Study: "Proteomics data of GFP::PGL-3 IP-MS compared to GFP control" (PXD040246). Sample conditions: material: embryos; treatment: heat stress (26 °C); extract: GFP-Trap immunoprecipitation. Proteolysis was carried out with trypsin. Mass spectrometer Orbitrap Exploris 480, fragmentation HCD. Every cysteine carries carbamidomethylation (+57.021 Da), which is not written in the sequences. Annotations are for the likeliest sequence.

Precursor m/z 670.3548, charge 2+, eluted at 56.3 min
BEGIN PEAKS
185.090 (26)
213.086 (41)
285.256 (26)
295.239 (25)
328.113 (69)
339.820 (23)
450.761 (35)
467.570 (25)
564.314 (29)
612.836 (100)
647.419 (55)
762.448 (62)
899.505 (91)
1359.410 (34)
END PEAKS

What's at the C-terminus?
Arginine, i.e. R.

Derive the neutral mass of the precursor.
1338.695 Da [(m/z − 1.00728) × 2].

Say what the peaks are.
  185.090 a2
  213.086 b2
  328.113 b3
  564.314 y9^2
  612.836 y10^2
  647.419 y5
  762.448 y6
  899.505 y7

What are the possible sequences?
DPDLHDLLFVR (secure)

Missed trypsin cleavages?
No site was missed.

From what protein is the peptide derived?
Conserved regulator of innate immunity protein 3 (cri-3, Q21018), residues 186 to 196.

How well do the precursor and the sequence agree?
Theory gives m/z 670.3539; the error is then +1.4 ppm.